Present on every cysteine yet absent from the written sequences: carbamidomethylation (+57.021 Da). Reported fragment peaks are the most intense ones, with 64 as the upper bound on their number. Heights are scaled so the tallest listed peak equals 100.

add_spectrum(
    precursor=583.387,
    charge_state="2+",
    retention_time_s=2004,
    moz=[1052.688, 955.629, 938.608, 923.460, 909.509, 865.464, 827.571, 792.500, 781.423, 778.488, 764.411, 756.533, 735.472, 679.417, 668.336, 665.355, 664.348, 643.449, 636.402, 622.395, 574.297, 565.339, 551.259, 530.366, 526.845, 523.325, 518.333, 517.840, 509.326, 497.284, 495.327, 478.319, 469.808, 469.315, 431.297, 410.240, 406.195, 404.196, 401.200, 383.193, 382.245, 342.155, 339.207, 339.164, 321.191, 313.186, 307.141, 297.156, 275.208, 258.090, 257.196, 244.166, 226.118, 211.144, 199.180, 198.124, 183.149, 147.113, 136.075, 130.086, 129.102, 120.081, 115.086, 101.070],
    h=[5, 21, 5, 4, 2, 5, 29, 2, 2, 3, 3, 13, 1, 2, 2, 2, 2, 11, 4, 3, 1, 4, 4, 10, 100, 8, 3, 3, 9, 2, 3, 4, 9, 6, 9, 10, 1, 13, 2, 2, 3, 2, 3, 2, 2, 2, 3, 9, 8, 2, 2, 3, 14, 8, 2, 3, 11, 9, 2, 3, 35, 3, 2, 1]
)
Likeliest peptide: LPQALIVGVKK
Assignment confidence: 99%
Not ruled out: none close
Mods: none
Molecular formula: C55H100N14O13
Order not shown by the fragments: none
Ions assigned: 101.070: immonium Q, 129.102: y1-H2O, 130.086: y1-NH3, 147.113: y1, 183.149: a2, 198.124: int. PQ-CO, 211.144: b2, 226.118: int. PQ, 257.196: y2-H2O, 275.208: y2, 297.156: int. PQA, 313.186: int. QAL, 321.191: b3-H2O, 382.245: a4, 410.240: b4, 431.297: y4, 469.808: y9-NH3²⁺, 478.319: y9²⁺, 495.327: a5, 518.333: y10-NH3²⁺, 523.325: b5, 526.845: y10²⁺, 530.366: y5, 622.395: int. PQALIV, 636.402: b6, 643.449: y6, 735.472: b7, 756.533: y7, 792.500: b8, 827.571: y8, 938.608: y9-NH3, 955.629: y9, 1052.688: y10

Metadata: Fragmentation was carried out by HCD. Sample: chemically synthesised peptides.